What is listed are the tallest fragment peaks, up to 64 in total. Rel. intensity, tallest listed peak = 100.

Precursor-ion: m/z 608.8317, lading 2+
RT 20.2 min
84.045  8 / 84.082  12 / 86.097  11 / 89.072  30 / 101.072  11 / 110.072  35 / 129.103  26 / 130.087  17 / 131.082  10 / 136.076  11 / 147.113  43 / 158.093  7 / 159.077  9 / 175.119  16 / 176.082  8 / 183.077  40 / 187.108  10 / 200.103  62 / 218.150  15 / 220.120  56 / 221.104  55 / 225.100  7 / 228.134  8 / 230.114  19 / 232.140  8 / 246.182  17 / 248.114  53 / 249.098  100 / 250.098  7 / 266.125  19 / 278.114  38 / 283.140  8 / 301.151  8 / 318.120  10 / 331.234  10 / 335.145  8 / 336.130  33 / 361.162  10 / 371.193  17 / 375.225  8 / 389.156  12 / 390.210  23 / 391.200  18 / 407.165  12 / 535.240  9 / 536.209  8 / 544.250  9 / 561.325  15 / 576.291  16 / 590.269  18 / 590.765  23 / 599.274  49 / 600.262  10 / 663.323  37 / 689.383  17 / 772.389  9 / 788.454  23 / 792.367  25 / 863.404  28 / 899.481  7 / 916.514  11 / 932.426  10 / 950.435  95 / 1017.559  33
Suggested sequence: AQTQVQK[+58.0055]EVK, medium
Precursor neutral mass: 1215.649 Da
Assignments: immonium E-H2O 84.045, immonium K-NH3 84.082, immonium Q 101.072, y1-H2O 129.103, y1-NH3 130.087, y1 147.113, b2-NH3 183.077, b2 200.103, y2 246.182, b3-H2O 283.140, b3 301.151, y3 375.225, y4 561.325, y5 689.383, y6 788.454, y7-NH3 899.481, y7 916.514, y8 1017.559

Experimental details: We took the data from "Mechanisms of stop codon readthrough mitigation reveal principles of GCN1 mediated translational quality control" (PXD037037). Species in the dataset: Caenorhabditis elegans and Homo sapiens. Peptides were produced with trypsin as the protease. Tandem mass spectra were obtained on Q Exactive HF by means of HCD fragmentation.